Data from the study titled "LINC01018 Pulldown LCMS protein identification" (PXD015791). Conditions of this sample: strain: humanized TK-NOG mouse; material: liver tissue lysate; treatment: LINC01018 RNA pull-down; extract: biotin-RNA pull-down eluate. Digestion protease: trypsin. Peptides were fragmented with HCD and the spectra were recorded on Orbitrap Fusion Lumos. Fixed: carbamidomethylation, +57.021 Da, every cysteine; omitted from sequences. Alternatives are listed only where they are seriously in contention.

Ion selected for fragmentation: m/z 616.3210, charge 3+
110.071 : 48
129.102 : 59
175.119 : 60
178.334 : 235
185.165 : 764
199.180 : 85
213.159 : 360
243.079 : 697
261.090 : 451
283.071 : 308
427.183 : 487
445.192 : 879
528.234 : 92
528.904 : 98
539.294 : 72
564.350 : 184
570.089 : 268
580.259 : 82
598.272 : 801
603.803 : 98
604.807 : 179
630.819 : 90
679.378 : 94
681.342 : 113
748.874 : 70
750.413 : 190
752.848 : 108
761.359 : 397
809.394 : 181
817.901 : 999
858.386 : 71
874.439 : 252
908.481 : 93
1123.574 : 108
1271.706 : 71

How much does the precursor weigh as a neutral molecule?
That works out to 1845.941 Da: (m/z − 1.00728) × 3.

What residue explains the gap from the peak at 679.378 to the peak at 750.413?
The separation is 71.035, consistent with alanine (A) at residue mass 71.037.

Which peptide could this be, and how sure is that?
VLICTHTNSAADIYIR (confident)

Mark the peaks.
| m/z | ion |
|---|---|
| 175.119 | y1 |
| 564.350 | y4 |
| 679.378 | y5 |
| 750.413 | y6 |
| 908.481 | y8 |
| 1123.574 | y10 |
| 630.819 | y11²⁺ |
| 681.342 | y12²⁺ |
| 761.359 | y13²⁺ |
| 817.901 | y14²⁺ |
| 874.439 | y15²⁺ |
| 213.159 | b2 |
| 752.848 | y13-NH3²⁺ |
| 809.394 | y14-NH3²⁺ |
| 185.165 | a2 |
| 110.071 | immonium H |

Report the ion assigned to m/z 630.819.
m/z 630.819 is labelled y11²⁺, which refers to the last 11 residues (HTNSAADIYIR), charge 2+.

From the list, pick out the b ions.
b2.

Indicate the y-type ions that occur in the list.
y1, y4, y5, y6, y8, y10, y11, y12, y13, y14 and y15.